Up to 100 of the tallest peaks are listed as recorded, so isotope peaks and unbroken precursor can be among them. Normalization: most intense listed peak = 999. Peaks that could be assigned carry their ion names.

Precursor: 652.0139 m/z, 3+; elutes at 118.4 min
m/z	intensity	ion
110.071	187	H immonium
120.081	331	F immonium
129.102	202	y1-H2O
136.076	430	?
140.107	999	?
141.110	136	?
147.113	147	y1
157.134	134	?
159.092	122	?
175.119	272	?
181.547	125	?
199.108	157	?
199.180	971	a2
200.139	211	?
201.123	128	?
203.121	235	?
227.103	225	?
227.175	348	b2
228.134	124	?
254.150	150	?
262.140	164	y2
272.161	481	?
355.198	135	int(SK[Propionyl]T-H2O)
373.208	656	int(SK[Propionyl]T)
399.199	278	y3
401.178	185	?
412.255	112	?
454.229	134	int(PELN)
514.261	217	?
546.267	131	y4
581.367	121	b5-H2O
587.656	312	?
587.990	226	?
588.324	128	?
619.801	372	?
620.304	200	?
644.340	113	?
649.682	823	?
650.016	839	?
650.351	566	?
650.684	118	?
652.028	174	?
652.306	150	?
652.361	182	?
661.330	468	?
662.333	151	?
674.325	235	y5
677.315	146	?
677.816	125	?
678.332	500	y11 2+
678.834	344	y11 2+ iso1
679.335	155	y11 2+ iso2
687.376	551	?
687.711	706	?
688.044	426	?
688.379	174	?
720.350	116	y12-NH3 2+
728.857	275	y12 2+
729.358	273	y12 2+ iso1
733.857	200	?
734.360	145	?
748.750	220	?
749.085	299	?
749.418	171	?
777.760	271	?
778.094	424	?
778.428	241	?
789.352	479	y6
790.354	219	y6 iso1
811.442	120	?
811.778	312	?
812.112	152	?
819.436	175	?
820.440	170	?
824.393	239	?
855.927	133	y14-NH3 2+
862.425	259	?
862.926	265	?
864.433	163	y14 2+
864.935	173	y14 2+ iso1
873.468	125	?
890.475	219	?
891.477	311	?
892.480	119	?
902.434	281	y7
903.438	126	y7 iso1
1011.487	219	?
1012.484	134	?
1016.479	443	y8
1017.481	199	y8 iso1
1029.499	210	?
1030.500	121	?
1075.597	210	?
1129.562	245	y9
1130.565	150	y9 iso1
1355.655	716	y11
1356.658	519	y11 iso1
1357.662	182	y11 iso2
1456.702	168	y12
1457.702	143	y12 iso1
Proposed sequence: LLSK[Propionyl]TPELNLDQFHDK, 90%
Monoisotopic mass: 1953.0207 Da; Mass error: -0.4 ppm; Explained intensity: 38%; Backbone bonds with an ion: 12 of 15; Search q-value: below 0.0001; Protein match: Calnexin (CANX, P27824); Location: 167-182; Organism: Homo sapiens; Precursor neutral mass: 1953.020 Da; Residues whose order the peaks leave open: S3-K4, P6-E7

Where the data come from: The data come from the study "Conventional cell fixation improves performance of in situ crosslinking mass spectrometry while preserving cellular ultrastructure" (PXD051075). Species listed for the study: Escherichia coli and Homo sapiens. The sample: strain: A549; material: cells; treatment: 4% formaldehyde fixation; dose: 1 mM labeling reagent; time: 30 min labeling; medium: Ham's F-12K with 10% FBS. The peptides result from digestion with trypsin. Mass spectrometer Orbitrap Eclipse, fragmentation HCD.